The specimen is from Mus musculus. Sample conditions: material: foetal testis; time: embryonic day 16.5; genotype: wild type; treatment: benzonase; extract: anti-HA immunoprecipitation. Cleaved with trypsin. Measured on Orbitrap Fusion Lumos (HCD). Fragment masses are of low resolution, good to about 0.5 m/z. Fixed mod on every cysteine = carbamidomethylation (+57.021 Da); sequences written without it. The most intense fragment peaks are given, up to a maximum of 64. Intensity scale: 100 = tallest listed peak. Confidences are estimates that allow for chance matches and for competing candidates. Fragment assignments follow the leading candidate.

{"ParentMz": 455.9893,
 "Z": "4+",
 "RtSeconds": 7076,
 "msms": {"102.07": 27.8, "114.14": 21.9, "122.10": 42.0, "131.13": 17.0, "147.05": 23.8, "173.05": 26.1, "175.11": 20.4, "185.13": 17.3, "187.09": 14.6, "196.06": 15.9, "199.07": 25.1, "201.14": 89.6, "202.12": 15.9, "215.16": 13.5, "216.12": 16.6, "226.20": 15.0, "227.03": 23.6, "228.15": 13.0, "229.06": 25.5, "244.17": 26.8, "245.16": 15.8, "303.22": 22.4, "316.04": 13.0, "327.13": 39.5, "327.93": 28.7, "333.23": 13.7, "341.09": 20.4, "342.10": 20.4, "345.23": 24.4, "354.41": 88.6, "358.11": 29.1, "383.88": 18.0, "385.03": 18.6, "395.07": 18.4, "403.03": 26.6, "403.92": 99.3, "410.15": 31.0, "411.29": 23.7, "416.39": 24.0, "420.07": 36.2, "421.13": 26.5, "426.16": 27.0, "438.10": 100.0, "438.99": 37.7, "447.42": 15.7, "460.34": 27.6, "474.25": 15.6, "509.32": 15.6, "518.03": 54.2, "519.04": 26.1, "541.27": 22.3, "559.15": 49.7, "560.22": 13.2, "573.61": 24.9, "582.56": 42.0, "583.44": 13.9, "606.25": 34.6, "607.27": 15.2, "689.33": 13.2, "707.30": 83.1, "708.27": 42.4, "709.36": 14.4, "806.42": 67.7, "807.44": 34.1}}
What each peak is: y1 at 175.11, y2 at 303.22, y4 at 606.25, y5 at 707.30, y6 at 806.42, y7(2+) at 460.34, y8(2+) at 518.03, y9(2+) at 582.56, b5 at 559.15, b2-NH3 at 227.03, b4-H2O at 426.16, a2 at 216.12, y11(2+) or y5-H2O at 689.33, b5+i at 560.22, y4+i at 607.27, y5+i at 708.27, y6+i at 807.44
Proposed sequence: NETVDVEDIVTW(+3.99)LKR [probable]
Molecular formula: C79H129N21O28 | Matched intensity: 31% | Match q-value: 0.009 | Species: Mus musculus | Neutral mass: 1819.928 Da | Stretches of unproven order: N1-D5, W12-L13